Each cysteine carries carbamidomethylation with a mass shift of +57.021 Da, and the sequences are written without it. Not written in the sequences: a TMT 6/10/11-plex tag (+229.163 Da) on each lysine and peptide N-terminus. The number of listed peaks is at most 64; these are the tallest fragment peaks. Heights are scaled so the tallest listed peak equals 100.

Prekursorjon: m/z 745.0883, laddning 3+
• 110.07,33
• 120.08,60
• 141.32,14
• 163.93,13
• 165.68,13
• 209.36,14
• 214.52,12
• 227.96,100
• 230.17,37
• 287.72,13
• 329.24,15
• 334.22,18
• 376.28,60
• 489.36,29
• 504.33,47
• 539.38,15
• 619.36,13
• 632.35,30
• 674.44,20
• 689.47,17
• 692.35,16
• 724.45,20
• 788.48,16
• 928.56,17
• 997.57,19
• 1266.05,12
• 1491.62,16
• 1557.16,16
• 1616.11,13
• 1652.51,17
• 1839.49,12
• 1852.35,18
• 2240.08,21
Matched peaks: 376.28 y1 +K | 504.33 y2 +Q | 674.44 y4 +GI | 788.48 y5 +N | 329.24 b1 +V | 539.38 b3 +PL | 724.45 b5 +QG | 997.57 b8-H2O | 120.08 F immonium | 230.17 intact tag
Hits:
#1 VPLQGFGSLEGMNGIQK, 99%
Modifications: only the fixed ones
Elemental formula: C94[13C]8H167N23[15N]2O28S
Matched intensity: 39%
Backbone bonds with an ion: 7 of 16
Source protein: HECT-type E3 ubiquitin transferase (HUWE1, X2JF73)
Protein's organism: Drosophila melanogaster
Observed mass: 2232.243 Da

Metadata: Sample from Drosophila melanogaster. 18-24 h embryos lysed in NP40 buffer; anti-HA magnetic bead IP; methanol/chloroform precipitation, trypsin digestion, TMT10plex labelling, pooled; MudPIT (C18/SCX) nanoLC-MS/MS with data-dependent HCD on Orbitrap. Sample conditions: material: embryos; time: 18-24 h after egg laying; extract: anti-HA immunoprecipitation; mixed conditions: BRWD3-HA IP and Oregon-R control IP, 3 replicates each. Digested with trypsin. Fragmentation by HCD; spectra measured on Orbitrap Fusion.